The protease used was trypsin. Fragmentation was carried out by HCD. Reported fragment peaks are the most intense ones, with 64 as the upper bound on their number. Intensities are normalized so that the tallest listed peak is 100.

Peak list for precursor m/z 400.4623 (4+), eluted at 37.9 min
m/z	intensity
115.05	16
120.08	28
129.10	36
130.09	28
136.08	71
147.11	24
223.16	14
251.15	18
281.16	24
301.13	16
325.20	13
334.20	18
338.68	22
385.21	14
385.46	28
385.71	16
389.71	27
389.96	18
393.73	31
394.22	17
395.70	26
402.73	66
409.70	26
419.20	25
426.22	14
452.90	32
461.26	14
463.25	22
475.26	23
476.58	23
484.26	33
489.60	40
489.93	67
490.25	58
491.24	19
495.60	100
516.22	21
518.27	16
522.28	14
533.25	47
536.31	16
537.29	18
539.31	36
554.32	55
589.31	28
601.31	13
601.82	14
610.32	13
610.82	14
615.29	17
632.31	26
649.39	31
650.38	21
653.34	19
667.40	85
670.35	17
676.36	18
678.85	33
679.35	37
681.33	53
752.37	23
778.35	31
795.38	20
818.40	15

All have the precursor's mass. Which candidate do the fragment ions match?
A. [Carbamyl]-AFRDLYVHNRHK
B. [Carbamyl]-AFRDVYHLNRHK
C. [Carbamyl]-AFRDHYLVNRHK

Final answer: B, [Carbamyl]-AFRDVYHLNRHK. In terms of matched b and y ions, the counts are 5 for A, 11 for B and 5 for C.

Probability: 99%
Peak identities: y1 147.11 | y4 554.32 | y5 667.40 | y5^2 334.20 | y6^2 402.73 | y7^2 484.26 | y11^3 495.60 | b1 115.05 | b4 533.25 | b5 632.31 | b6 795.38 | y1-H2O 129.10 | y1-NH3 130.09 | y4-H2O 536.31 | y4-NH3 537.29 | y5-NH3 650.38 | y6-NH3^2 394.22 | b4-NH3 516.22 | b5-NH3 615.29 | b6-NH3 778.35 | internal-HL-CO 223.16 | internal-HL 251.15 | internal-YH 301.13 | internal-FRD 419.20 | internal-FRDV 518.27 | imm. F 120.08 | imm. Y 136.08